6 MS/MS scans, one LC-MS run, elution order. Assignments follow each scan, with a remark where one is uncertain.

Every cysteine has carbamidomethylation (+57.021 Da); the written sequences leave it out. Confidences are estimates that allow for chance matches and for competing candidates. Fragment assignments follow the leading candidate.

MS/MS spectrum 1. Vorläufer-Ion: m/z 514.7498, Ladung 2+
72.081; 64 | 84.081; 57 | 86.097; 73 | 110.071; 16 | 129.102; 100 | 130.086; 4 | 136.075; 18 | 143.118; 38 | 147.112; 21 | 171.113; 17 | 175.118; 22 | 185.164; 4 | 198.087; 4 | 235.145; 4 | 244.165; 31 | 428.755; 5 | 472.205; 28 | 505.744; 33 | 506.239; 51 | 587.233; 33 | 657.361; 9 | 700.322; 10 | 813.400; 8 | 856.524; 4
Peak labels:
ion	m/z
y1	175.12
y3	472.21
y4	587.23
y5	700.32
y6	813.40
b2-H2O	198.09
precursor-H2O^2	505.74
precursor-NH3^2	506.24
Imm-L/I	86.10
Imm-H	110.07
Suggested sequence: QSLIDHCR
Confidence: highly likely
Other possibilities: -
Bonds covered: 5 of 7

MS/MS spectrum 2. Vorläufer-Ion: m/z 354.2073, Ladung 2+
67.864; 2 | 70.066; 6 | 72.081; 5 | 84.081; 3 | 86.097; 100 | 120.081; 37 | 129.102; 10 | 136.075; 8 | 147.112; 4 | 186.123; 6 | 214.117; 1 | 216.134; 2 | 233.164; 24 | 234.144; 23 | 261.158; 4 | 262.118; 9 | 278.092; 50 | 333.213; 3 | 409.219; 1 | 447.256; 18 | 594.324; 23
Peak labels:
ion	m/z
y1	147.11
y3	261.16
y5^2	216.13
y6	594.32
b4	447.26
y1-H2O	129.10
y2-H2O	186.12
Imm-K-NH3	84.08
Imm-L/I	86.10
Imm-Y	136.08
Suggested sequence: IYGLGGK
Confidence: more likely than not
Other possibilities: -

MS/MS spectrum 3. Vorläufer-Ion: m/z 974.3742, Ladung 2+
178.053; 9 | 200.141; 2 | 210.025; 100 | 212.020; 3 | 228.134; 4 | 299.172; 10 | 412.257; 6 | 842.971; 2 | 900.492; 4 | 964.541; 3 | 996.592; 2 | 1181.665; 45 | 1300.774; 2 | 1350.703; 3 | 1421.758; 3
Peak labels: nothing assigned
Suggested sequence: unassigned

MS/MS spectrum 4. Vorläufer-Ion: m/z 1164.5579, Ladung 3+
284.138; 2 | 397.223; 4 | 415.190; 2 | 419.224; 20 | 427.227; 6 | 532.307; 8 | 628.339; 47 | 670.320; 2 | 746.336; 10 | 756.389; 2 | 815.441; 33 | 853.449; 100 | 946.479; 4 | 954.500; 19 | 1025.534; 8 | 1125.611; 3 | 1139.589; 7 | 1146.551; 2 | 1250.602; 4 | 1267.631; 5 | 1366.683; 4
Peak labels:
ion	m/z
y6	628.34
y8	756.39
y9	853.45
y9^2	427.23
y10	954.50
y11	1025.53
y12	1139.59
y13	1267.63
y14	1366.68
y13-NH3	1250.60
int QNAT	415.19
Suggested sequence: LVMSSSTTGEGSDITLSGDSSLVQNATPGAPAQNAK
Confidence: about even
Other possibilities: -

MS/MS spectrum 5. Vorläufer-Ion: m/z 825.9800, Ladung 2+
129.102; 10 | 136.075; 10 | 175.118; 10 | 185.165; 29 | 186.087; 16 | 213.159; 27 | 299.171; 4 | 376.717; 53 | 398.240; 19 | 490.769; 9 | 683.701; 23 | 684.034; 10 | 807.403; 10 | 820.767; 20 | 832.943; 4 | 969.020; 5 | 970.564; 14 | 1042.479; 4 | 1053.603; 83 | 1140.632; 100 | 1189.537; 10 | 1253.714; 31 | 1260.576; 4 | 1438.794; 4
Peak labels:
ion	m/z
y1	175.12
y9	1053.60
y10	1140.63
y11	1253.71
y13	1438.79
b2	213.16
b4	398.24
a2	185.17
int GQ	186.09
int GQI	299.17
Suggested sequence: LVGQISPEQLQVIAR
Confidence: highly likely
Other possibilities: -
Bonds covered: 5 of 14

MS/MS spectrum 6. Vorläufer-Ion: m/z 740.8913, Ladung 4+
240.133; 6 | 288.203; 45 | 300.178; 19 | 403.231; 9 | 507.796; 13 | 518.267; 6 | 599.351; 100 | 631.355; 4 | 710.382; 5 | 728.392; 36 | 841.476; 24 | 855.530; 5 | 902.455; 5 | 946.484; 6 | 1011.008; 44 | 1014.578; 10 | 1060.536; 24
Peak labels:
ion	m/z
y2	288.20
y3	403.23
y5	599.35
y5^2	300.18
y6	728.39
y7	841.48
b9	855.53
b17^2	946.48
b18^2	1011.01
b19^2	1060.54
y6-H2O	710.38
Suggested sequence: VKGGVTTVLITEYHMFDEVIEPVDLR
Confidence: more likely than not
Other possibilities: VKGGVTTVLITEYHMFEDVIEPVDLR (less likely)
More than one peptide fits the precursor and some of the fragments.

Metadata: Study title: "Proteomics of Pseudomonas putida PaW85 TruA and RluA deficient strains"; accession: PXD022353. Sampled organism(s): Pseudomonas putida KT2440. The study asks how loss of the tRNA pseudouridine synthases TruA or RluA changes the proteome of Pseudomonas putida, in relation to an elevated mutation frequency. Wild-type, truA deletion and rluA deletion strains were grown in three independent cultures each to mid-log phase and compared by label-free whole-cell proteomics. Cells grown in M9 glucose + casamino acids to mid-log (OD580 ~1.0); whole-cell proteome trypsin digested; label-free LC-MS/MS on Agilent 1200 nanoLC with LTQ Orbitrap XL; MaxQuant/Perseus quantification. Experimental condition: strain: PaW85 (KT2440 isogenic); material: whole cells; genotype: wild type; medium: M9 glucose + casamino acids; time: mid-log phase. The peptides result from digestion with trypsin. Acquired on LTQ Orbitrap XL.